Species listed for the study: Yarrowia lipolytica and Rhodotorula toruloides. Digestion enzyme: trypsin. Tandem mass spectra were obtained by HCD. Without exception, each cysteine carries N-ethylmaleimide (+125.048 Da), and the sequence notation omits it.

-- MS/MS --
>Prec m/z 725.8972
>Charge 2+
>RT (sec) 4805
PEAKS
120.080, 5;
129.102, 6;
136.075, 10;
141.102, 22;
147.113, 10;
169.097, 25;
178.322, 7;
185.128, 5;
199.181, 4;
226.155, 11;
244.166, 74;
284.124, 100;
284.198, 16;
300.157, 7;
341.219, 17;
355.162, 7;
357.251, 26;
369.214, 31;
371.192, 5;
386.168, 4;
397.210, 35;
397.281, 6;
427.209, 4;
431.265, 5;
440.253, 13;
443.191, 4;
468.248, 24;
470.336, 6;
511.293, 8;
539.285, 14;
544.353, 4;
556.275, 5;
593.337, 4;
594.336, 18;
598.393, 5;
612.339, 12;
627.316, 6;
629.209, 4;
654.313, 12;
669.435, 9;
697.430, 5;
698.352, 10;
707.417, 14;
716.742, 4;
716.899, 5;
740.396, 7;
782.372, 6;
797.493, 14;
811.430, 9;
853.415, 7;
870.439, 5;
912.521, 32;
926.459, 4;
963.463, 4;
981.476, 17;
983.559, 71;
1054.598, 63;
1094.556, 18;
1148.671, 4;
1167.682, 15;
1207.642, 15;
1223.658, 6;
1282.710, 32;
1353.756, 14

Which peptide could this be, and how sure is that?
#1 PADLAADQAQILPK - near certain, 99%

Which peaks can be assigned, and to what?
| m/z | ion |
|---|---|
| 129.10 | y1-H2O |
| 141.10 | a2 |
| 147.11 | y1 |
| 169.10 | b2 |
| 185.13 | internal-LA |
| 226.16 | y2-H2O |
| 244.17 | y2 |
| 284.12 | b3 |
| 300.16 | internal-ADL |
| 357.25 | y3 |
| 369.21 | a4 |
| 371.19 | internal-ADLA |
| 386.17 | internal-AADQ |
| 397.21 | b4 |
| 440.25 | a5 |
| 443.19 | internal-DQAQ |
| 468.25 | b5 |
| 470.34 | y4 |
| 511.29 | a6 |
| 539.29 | b6 |
| 598.39 | y5 |
| 654.31 | b7 |
| 669.44 | y6 |
| 716.90 | p-H2O++ |
| 782.37 | b8 |
| 797.49 | y7 |
| 853.42 | b9 |
| 912.52 | y8 |
| 963.46 | b10-H2O |
| 981.48 | b10 |
| 983.56 | y9 |
| 1054.60 | y10 |
| 1094.56 | b11 |
| 1167.68 | y11 |
| 1207.64 | b12 |
| 1282.71 | y12 |
| 1353.76 | y13 |

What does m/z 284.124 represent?
What appears at m/z 284.124 is b3, namely the first 3 residues (PAD), charge 1+.